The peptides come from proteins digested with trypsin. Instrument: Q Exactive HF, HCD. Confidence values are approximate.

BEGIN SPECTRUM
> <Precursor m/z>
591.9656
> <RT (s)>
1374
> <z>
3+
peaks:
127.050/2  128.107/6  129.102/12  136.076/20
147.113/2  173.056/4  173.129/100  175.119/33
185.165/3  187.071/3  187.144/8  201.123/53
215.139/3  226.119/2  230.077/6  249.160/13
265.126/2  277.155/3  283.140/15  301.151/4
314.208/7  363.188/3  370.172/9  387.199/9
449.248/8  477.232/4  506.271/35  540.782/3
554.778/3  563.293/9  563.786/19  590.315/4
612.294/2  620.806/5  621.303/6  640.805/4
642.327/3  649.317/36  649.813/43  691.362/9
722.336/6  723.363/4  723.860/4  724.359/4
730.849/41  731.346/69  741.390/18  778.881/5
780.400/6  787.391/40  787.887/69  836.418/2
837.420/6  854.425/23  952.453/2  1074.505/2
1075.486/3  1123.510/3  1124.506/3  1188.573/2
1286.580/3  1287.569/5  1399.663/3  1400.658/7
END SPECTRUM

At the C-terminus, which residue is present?
Residue: arginine (R).

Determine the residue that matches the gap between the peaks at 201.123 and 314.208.
With a residue mass of 113.084, leucine or isoleucine (L/I) matches the gap of 113.085.

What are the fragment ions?
136.08 imm Y
173.13 a2
175.12 y1
201.12 b2
230.08 internal-NS[Formyl]
249.16 internal-IY-CO
277.16 internal-IY
314.21 b3
370.17 y3-NH3
387.20 y3
449.25 y8(2+)
506.27 y9(2+)
554.78 y10-H2O(2+)
563.79 y10(2+)
612.29 y11-NH3(2+)
620.81 y11(2+)
621.30 y11(2+) isotope
640.81 y12-NH3(2+)
649.32 y12(2+)
649.81 y12(2+) isotope
722.34 y13-NH3(2+)
724.36 y7-NH3
730.85 y13(2+)
731.35 y13(2+) isotope
741.39 y7
778.88 y14-NH3(2+)
787.39 y14(2+)
787.89 y14(2+) isotope

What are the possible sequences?
TVIYGNS[Formyl]NRPSGIPDR [0.90]

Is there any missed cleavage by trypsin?
It has none.

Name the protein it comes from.
Ig-like domain-containing protein (A0A452QF72, Ursus americanus), residues 48 to 63.